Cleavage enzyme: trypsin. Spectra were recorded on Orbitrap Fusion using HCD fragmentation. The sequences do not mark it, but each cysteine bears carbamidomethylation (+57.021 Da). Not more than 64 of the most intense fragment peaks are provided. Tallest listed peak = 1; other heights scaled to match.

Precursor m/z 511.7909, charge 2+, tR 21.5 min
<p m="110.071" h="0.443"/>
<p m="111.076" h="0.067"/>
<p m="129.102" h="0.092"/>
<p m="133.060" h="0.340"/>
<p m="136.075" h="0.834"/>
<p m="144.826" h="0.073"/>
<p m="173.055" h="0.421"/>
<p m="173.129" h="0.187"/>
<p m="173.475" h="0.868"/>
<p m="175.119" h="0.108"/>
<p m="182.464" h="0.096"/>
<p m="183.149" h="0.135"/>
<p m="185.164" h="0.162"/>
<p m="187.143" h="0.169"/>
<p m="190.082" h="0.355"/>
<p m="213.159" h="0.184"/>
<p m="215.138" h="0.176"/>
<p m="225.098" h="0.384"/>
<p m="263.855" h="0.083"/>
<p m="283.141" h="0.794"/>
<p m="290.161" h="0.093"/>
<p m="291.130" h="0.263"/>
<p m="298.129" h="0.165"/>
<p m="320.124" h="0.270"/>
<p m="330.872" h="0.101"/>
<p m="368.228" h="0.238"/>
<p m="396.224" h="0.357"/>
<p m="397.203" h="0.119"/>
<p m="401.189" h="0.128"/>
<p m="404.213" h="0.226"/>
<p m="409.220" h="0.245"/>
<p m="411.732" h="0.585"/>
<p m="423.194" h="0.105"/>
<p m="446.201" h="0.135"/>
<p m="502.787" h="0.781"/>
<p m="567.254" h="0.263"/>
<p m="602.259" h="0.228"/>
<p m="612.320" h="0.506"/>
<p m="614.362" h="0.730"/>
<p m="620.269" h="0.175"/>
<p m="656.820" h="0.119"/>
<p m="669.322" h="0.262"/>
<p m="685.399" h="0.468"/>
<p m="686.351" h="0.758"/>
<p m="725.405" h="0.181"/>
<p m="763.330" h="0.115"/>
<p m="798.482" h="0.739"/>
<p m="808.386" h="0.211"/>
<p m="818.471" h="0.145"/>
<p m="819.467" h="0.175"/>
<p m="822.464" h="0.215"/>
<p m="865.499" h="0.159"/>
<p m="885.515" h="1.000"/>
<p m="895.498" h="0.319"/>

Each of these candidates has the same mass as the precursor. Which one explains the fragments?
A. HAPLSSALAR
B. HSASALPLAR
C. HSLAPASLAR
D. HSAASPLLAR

C, peptide HSLAPASLAR.

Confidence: confident
Peak identities:
110.071 immonium H
111.076 immonium H M+1
175.119 y1
225.098 b2
409.220 b4
502.787 p-18^2+
614.362 y6
685.399 y7
798.482 y8
885.515 y9